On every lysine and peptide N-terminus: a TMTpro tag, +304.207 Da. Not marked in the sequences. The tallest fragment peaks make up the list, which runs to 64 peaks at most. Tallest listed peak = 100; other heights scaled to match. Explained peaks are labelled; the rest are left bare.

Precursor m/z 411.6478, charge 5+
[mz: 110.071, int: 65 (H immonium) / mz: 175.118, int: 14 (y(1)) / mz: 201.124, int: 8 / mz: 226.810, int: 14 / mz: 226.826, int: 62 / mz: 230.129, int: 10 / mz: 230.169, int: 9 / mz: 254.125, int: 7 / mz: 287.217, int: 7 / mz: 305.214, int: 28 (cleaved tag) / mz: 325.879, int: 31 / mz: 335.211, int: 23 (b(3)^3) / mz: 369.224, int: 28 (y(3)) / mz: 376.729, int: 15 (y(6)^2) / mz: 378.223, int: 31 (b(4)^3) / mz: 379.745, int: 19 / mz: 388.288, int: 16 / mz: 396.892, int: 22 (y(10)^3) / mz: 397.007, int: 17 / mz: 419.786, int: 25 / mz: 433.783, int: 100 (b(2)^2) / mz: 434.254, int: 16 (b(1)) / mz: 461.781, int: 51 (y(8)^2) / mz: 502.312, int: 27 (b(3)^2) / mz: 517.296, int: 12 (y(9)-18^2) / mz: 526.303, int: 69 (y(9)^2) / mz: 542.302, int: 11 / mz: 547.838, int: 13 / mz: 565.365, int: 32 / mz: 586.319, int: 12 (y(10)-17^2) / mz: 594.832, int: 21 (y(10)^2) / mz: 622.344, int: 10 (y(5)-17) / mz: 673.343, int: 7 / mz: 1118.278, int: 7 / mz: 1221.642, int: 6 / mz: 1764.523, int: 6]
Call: EKHEVALNRPPR, high
Molecular formula: C78[13C]14H154N24[15N]4O24; Mass error: -0.8 ppm; Explained intensity: 64%; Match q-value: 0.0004; Observed mass: 2053.203 Da; Order not shown by the fragments: V5-A6, L7-R9

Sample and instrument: Digested with trypsin. The spectra were recorded on Orbitrap Fusion Lumos.